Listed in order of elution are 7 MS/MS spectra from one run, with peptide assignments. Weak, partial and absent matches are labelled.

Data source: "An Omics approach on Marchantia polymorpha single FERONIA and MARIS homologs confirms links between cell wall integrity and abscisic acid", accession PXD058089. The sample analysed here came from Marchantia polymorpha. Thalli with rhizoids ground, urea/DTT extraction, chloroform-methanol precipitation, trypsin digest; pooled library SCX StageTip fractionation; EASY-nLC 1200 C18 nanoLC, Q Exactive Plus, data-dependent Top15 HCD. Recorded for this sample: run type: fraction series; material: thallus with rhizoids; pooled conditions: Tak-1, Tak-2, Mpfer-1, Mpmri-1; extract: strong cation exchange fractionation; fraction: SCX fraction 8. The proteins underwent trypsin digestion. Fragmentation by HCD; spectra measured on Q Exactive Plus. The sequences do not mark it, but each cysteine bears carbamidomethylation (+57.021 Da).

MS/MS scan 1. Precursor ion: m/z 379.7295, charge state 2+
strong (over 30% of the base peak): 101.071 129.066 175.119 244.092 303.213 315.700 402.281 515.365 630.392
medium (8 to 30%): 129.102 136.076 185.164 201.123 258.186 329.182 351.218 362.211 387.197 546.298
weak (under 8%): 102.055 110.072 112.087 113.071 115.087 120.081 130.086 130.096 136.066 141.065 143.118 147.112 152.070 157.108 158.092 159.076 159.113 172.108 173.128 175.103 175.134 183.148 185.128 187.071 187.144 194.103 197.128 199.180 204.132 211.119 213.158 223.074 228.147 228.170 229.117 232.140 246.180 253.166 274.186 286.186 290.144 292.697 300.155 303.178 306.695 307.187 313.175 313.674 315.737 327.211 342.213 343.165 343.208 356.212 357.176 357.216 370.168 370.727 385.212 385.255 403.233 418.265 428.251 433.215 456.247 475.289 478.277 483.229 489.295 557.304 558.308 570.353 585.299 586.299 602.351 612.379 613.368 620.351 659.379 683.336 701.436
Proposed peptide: GADIVKR (prob. 0.99)
Calculated mass: 757.4446 Da
Precursor mass error: -0.3 ppm
Order not fixed by the main ion series: none
Fragment assignments:
a_2 101.07
Imm-R-NH3 112.09
b_2 129.07
y_1-H2O 157.11
y_1-NH3 158.09
int. AD-CO 159.08
y_1 175.12
int. IV-CO 185.16
int. AD 187.07
int. DI-CO 201.12
int. IV 213.16
int. VK 228.17
int. DI 229.12
b_3 244.09
y_4^2 258.19
y_2-NH3 286.19
int. ADI 300.16
y_2 303.21
y_5-H2O^2 306.70
y_5-NH3^2 307.19
y_5^2 315.70
a_4 329.18
y_6-H2O^2 342.21
y_6^2 351.22
b_4 357.18
prec-H2O^2 370.73
y_3-NH3 385.26
y_3 402.28
a_5 428.25
b_5 456.25
y_4 515.37
y_5-H2O 612.38
y_5-NH3 613.37
y_5 630.39

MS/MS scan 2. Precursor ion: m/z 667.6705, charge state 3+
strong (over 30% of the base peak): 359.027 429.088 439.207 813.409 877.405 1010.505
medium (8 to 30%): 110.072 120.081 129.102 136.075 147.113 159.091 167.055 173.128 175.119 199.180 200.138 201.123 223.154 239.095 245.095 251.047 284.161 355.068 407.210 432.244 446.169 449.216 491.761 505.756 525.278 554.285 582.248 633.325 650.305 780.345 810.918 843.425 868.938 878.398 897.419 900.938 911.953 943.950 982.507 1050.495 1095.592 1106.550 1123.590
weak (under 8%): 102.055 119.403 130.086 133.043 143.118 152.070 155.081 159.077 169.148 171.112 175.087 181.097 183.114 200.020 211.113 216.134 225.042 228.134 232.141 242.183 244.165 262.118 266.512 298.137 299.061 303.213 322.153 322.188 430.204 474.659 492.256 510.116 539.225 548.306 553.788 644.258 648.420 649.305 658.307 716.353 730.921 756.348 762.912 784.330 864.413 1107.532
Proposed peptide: LSDCPRPAILPM[Oxidation]SNPTSK with an M+1 precursor (prob. 0.98)
Calculated mass: 1998.9867 Da
Order not fixed by the main ion series: D3-C4, P5-A8, P11-M12, S13-N14, P15-S17
Fragment assignments:
y_1-H2O 129.10
y_1-NH3 130.09
Imm-C(cam) 133.04
y_1 147.11
a_2 173.13
b_2-H2O 183.11
b_2 201.12
y_2-H2O 216.13
b_3-H2O 298.14
y_8-CH4SO^2 407.21
y_8-H2O^2 430.20
y_4 432.24
y_8^2 439.21
int. PM[Oxidation]SN 446.17
b_8^2 449.22
b_9^2 505.76
b_10-NH3^2 553.79
b_10-NH3^2 isotope 554.29
y_6 633.33
int. PRPAIL 648.42
y_7-CH4SO 716.35
y_14^2 762.91
y_8-CH4SO 813.41
y_8 877.41
b_8 897.42
y_17-CH4SO^2 911.95
y_17^2 943.95
a_9 982.51
b_9 1010.51
a_10 1095.59
b_10 1123.59

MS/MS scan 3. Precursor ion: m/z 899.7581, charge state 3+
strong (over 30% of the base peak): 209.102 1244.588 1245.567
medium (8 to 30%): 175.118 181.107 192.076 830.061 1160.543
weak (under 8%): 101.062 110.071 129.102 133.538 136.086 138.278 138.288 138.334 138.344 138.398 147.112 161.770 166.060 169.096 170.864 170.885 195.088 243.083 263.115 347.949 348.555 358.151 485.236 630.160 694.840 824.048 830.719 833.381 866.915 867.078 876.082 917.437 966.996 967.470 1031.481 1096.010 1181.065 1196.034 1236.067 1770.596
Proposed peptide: AHPAEEEVTSSLEERETEGIPTER with an M+1 precursor (prob. 0.90)
Calculated mass: 2695.2573 Da
Order not fixed by the main ion series: A1-H2, S10-R15, E16-E23
Fragment assignments:
Imm-H 110.07
int. PA 169.10
y_1 175.12
a_2 181.11
b_2 209.10
y_4-NH3 485.24
y_22^3 830.06
b_15^2 833.38
y_15^2 866.92
y_16^2 917.44
y_17^2 967.00
y_9 1031.48
y_19^2 1096.01
y_20^2 1160.54
y_21^2 1196.03
y_22-NH3^2 1236.07
y_22^2 1244.59

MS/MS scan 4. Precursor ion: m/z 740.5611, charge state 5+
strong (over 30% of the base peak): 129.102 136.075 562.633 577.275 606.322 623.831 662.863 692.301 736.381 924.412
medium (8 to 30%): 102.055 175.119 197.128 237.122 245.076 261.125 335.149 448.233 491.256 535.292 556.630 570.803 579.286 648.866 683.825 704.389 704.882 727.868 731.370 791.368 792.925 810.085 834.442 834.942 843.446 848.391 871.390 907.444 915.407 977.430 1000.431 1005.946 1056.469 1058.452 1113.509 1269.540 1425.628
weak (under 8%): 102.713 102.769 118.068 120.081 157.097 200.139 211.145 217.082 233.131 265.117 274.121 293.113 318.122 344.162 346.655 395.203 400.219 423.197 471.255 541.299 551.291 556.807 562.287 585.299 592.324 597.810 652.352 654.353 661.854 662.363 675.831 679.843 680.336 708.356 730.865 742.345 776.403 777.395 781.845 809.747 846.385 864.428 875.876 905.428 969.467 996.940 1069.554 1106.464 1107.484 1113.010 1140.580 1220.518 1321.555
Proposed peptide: KAAEANKENLAALM[Oxidation]ITYPSTHGVYEEGVDEICR with an M+3 precursor (prob. 0.99)
Calculated mass: 3694.7607 Da
Order not fixed by the main ion series: K1-A2, A3-E4, K7-L10, P18-T20, G22-V23, Y24-E25
Fragment assignments:
Imm-E 102.06
int. GV-CO 129.10
Imm-Y 136.08
int. GV 157.10
y_1 175.12
b_2 200.14
int. DE-CO 217.08
int. LM[Oxidation]-CO 233.13
int. TY-CO 237.12
int. DE 245.08
int. LM[Oxidation] 261.13
int. TY 265.12
int. IC 274.12
int. YE 293.11
y_2-NH3 318.12
y_2 335.15
y_5^2 346.66
int. THGV 395.20
b_4 400.22
int. PSTH 423.20
y_3 448.23
b_5 471.26
b_14^3 491.26
b_11-NH3^2 562.29
b_16^3 562.63
b_11^2 570.80
y_4 577.28
int. PSTHGV 579.29
b_6 585.30
b_12-NH3^2 597.81
b_12^2 606.32
b_13-NH3^2 654.35
b_13^2 662.86
y_5 692.30
b_14-NH3^2 727.87
b_14^2 736.38
y_19^3 742.35
y_13^2 781.85
y_6 791.37
b_15^2 792.93
b_23^3 809.75
b_23^3 isotope 810.09
b_16-H2O^2 834.44
b_16-H2O^2 isotope 834.94
b_16^2 843.45
y_7 848.39
y_16-H2O^2 915.41
y_16^2 924.41
y_8 977.43
y_17-H2O^2 996.94
y_17^2 1005.95
y_18^2 1056.47
b_10 1069.55
y_19^2 1113.01
y_19^2 isotope 1113.51
y_10 1269.54
y_12 1425.63

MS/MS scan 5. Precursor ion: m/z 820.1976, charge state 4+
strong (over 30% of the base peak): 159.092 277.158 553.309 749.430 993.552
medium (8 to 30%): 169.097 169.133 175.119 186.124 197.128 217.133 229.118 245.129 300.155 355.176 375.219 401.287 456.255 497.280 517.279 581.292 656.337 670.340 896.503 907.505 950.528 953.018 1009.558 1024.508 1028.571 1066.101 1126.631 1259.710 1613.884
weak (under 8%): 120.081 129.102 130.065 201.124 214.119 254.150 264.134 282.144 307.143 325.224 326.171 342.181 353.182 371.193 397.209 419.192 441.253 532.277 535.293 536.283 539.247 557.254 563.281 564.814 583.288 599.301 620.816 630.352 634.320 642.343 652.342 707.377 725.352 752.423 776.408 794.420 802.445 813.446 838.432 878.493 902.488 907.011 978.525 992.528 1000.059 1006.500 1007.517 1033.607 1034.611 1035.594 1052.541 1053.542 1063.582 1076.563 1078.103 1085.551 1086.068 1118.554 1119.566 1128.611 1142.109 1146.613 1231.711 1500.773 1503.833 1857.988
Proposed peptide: LDAPTTAPAWPVGVSGPRPPTTLPFPVPPSPR with an M+2 precursor (prob. 0.99)
Calculated mass: 3274.7503 Da
Order not fixed by the main ion series: L1-D2, P8-A9, P17-L23, P26-V27, P29-P31
Fragment assignments:
Imm-F 120.08
Imm-W 159.09
int. AP 169.10
int. PV-CO 169.13
y_1 175.12
int. PV 197.13
a_2 201.12
int. PF-CO 217.13
b_2 229.12
int. PF 245.13
int. PVG 254.15
y_5^2 277.16
b_3-H2O 282.14
b_3 300.16
int. PFP 342.18
int. PAW 355.18
int. APTT 371.19
y_7^2 375.22
b_4 397.21
int. PFPV 441.25
y_4 456.26
y_9^2 497.28
y_5-H2O 535.29
y_5-NH3 536.28
y_5 553.31
b_6-H2O 581.29
b_6 599.30
a_7 642.34
b_7 670.34
y_7 749.43
y_23^3 813.45
b_9 838.43
y_16^2 878.49
y_8 896.50
y_17^2 907.01
y_17^2 isotope 907.51
y_18^2 950.53
y_9 993.55
y_19^2 1000.06
b_10-H2O 1006.50
b_10 1024.51
y_20^2 1028.57
b_22-H2O^2 1076.56
y_21^2 1078.10
y_22^2 1126.63
b_23^2 1142.11

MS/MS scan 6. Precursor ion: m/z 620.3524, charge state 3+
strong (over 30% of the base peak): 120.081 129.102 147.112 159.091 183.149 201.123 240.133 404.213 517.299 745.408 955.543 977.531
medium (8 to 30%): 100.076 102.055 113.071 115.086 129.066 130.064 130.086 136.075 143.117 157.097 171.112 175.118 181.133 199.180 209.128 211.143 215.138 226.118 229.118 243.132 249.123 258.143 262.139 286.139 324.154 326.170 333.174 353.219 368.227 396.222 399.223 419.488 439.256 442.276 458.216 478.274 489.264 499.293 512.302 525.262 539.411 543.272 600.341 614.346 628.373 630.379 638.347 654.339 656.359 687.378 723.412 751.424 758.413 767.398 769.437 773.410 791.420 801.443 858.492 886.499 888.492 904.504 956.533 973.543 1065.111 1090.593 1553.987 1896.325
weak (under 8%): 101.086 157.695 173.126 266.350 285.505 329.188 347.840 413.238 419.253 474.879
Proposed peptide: not identified

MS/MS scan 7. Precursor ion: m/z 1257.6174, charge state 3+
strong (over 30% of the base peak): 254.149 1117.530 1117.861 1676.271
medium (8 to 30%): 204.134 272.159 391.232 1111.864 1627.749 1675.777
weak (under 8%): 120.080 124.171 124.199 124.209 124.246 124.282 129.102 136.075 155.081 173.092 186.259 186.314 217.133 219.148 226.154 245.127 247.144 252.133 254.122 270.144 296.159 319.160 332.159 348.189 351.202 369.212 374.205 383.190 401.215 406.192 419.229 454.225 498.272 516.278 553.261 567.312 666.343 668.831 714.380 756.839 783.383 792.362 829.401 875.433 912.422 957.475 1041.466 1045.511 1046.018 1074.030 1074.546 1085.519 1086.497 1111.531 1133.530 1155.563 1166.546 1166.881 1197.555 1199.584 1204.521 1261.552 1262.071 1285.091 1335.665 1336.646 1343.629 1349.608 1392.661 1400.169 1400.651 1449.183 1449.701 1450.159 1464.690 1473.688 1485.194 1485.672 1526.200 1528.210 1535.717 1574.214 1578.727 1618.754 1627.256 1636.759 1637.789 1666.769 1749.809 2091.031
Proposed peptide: ATVFPPTSALSEEEYGPATALTAQHIEQYLFSN[Deamidated]GK with an M+2 precursor (prob. 0.90)
Calculated mass: 3767.8207 Da
Order not fixed by the main ion series: A1-T2, S8-A9, S11-E14, P17-A20, G34-K35
Fragment assignments:
Imm-F 120.08
y_1-H2O 129.10
Imm-Y 136.08
b_2-H2O 155.08
b_2 173.09
y_2 204.13
int. PAT-H2O 252.13
b_3-H2O 254.15
int. PAT 270.14
b_3 272.16
int. PPT 296.16
y_3 319.16
int. TVF 348.19
int. PPTS 383.19
a_4 391.23
b_4-H2O 401.22
y_4 406.19
b_4 419.23
int. PPTSA 454.23
b_5-H2O 498.27
b_5 516.28
y_5 553.26
int. PPTSAL 567.31
y_6 666.34
y_11^2 668.83
b_7 714.38
b_8-H2O 783.38
y_7 829.40
y_15^2 875.43
y_8 957.48
y_19^2 1045.51
y_19^2 isotope 1046.02
y_20^2 1074.03
y_9 1086.50
y_21^2 1155.56
y_10 1199.58
y_11 1336.65
y_25^2 1392.66
y_26^2 1449.18
y_12 1464.69
y_28^2 1528.21
y_13 1535.72
y_29^2 1578.73
y_30-NH3^2 1618.75
y_30^2 1627.26
y_30^2 isotope 1627.75
y_14 1636.76
y_31-H2O^2 1666.77
y_31^2 1675.78
y_31^2 isotope 1676.27